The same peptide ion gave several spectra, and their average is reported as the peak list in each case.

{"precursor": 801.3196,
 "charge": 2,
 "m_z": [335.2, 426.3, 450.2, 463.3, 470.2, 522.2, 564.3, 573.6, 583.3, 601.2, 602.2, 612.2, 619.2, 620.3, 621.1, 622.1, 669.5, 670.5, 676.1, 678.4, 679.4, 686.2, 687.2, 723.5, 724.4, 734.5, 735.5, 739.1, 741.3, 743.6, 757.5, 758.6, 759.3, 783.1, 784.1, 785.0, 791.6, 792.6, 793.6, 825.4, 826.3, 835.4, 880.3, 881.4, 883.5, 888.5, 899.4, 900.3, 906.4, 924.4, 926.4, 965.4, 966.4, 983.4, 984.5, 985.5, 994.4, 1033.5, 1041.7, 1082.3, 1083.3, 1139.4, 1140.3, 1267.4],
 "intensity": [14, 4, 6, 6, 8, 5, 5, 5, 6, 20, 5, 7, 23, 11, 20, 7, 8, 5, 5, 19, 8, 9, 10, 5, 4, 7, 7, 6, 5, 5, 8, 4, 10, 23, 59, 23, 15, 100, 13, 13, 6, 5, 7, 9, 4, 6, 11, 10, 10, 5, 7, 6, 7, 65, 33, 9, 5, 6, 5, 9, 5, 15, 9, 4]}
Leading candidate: DDMTGVGTFNNDC(cam)R, 99%
Molecular formula: C62H96N20O26S2; Backbone bonds with an ion: 11 of 13
Assigned peaks: 335.2 y2; 450.2 y3; 463.3 b4; 564.3 y4; 601.2 b6-H2O; 602.2 b6-H2O 13C; 619.2 b6; 620.3 b6 13C; 621.1 y11++; 676.1 b7; 678.4 y5; 679.4 y5 13C; 686.2 y12++; 759.3 b8-H2O; 792.6 precursor-H2O++; 825.4 y6; 826.3 y6 13C; 906.4 b9-H2O; 924.4 b9; 926.4 y7; 965.4 y8-H2O; 966.4 y8-NH3; 983.4 y8; 984.5 y8 13C; 1082.3 y9; 1083.3 y9 13C; 1139.4 y10; 1140.3 y10 13C; 1267.4 b12

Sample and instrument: Sample organism: Plasmodium falciparum. Peptides were fragmented with CID. Low-resolution MS/MS; allow 0.5 m/z on fragment masses.